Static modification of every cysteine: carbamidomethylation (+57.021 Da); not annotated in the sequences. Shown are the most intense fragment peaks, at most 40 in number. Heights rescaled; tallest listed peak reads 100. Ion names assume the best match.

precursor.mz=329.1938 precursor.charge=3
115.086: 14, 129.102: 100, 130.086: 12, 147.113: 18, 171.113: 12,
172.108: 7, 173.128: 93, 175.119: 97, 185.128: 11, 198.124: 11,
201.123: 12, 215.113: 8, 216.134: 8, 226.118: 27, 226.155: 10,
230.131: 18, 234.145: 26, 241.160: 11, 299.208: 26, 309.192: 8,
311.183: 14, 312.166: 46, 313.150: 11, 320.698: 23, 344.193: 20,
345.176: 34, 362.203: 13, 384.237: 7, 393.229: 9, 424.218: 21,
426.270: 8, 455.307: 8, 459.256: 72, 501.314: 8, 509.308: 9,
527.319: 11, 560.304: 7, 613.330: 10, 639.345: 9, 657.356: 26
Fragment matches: 129.102 [y1-H2O]; 173.128 [a2]; 459.256 [y4]; 345.176 [y3-NH3]; 226.118 [internal PQ]; 657.356 [y6]; 234.145 [y2]; 424.218 [internal PTPQ]; 344.193 [y3-H2O]; 230.131 [y4^2]; 147.113 [y1]; 362.203 [y3]; 201.123 [b2]; 130.086 [y1-NH3]; 527.319 [b5]; 198.124 [internal PQ-CO]; 313.150 [internal PQS]; 226.155 [internal KP]; 393.229 [y7^2]; 639.345 [y6-H2O]; 509.308 [b5-H2O]; 426.270 [b4]; 216.134 [y2-H2O]; 560.304 [y5]
Candidates, best first:
* SLKPTPQSK (0.99)
Modifications: none; Monoisotopic mass: 984.5604 Da; Precursor mass error: -0.8 ppm; Matched intensity: 65%; Bonds covered: 7 of 8; Source protein: Espin (ESPN, B1AK53); Residues: 664-672; Precursor neutral mass: 984.560 Da

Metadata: Derived from Homo sapiens. Sample conditions: clinical group: histologically normal; time: adult; material: testis; extract: basic reversed-phase peptide fractionation; method: basic reversed-phase fractionation, LTQ Orbitrap Elite; fraction: 16. Digestion protease: trypsin. Fragmentation was carried out by HCD.